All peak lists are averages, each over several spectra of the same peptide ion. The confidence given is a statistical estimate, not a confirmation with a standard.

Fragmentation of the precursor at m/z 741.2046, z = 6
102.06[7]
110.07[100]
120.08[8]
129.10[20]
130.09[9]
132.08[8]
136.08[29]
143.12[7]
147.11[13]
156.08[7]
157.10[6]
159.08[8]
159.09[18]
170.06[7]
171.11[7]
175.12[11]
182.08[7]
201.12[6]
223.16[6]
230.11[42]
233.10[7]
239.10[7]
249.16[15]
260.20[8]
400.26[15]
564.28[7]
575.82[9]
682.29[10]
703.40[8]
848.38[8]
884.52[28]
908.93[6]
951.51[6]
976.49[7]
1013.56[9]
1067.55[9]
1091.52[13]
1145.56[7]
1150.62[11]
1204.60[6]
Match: WATHGEPSEVNAHPHVSEHIVVVHN[+0.9840]GIIEN[+0.9840]HEPLREELK
Conf.: 35%
Competing matches: WATHGEPSEVN[+0.9840]AHPHVSEHIVVVHN[+0.9840]GIIENHEPLREELK, probability 20%; WATHGEPSEVN[+0.9840]AHPHVSEHIVVVHNGIIEN[+0.9840]HEPLREELK, probability 10%; other, probability 35%
Marked peaks, taking the likeliest candidate: y(1) (147.11) | y(2) (260.20) | y(7) (884.52) | y(8) (1013.56) | y(9) (1150.62) | y(9)(2+) (575.82) | b(6) (682.29) | y(1)-H2O (129.10) | y(1)-NH3 (130.09) | internal-GI-CO (143.12) | internal-GI (171.11) | E immonium (102.06) | H immonium (110.07) | W immonium (159.09)

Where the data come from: Sample organism: Escherichia coli. Peptides were fragmented with HCD.